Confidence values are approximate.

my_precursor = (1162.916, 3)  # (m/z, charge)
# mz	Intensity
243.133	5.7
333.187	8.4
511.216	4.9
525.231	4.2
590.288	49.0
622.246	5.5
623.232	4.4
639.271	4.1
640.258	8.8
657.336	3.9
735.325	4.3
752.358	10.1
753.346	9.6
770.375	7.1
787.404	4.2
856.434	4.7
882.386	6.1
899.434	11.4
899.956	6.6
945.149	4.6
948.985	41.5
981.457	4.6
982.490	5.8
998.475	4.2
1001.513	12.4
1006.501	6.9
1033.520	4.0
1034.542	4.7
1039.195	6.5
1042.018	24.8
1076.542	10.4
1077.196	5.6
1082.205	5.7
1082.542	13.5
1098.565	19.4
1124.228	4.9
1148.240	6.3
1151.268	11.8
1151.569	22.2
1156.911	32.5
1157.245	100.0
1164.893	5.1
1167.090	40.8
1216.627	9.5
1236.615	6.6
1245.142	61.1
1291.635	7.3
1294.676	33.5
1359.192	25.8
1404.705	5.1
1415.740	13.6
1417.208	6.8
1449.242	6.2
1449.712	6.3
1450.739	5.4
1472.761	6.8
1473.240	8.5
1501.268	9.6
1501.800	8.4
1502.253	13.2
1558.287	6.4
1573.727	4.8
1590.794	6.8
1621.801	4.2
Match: ELENGNLEVGVHIADVSHFIRPGNALDQESAR (confidence 99%)
Mods: none
Elemental formula: C149H236N46O51
Calculated monoisotopic mass: 3485.7288 Da
Intensity explained: 77%
Protein: Exosome complex exonuclease RRP44 (DIS3, Q9Y2L1)
Precursor neutral mass: 3485.726 Da
Residues whose order the peaks leave open: E1-L2, V16-H18, F19-I20, R21-D27, Q28-E29, S30-R32
Peak annotations: 243.13 -> b2 | 333.19 -> y3 | 525.23 -> b5-H2O | 590.29 -> y5 | 639.27 -> b6-H2O | 640.26 -> b6-NH3 | 657.34 -> y12(2+) | 752.36 -> b7-H2O | 753.35 -> b7-NH3 | 770.38 -> b7 | 787.40 -> y14(2+) | 882.39 -> b8-NH3 | 948.99 -> y17(2+) | 981.46 -> b9-NH3 | 998.48 -> b9 | 1006.50 -> y18(2+) | 1033.52 -> y19-NH3(2+) | 1039.20 -> y29(3+) | 1042.02 -> y19(2+) | 1082.21 -> y30(3+) | 1082.54 -> y30(3+)+i | 1098.57 -> y20(2+) | 1156.91 -> parent-H2O(3+) | 1157.25 -> parent-NH3(3+) | 1167.09 -> y21(2+) | 1216.63 -> y22(2+) | 1236.62 -> y23-NH3(2+) | 1245.14 -> y23(2+) | 1291.64 -> b12 | 1294.68 -> y24(2+) | 1359.19 -> y25(2+) | 1404.71 -> b13 | 1415.74 -> y26(2+) | 1449.24 -> b27(2+) | 1472.76 -> y27(2+) | 1501.27 -> y28(2+) | 1558.29 -> y29(2+) | 1573.73 -> b15-NH3 | 1590.79 -> b15

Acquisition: Sample source (organism): Homo sapiens. Conditions of this sample: strain: LoVo. Proteins were cut into peptides with trypsin. Fragmentation | HCD.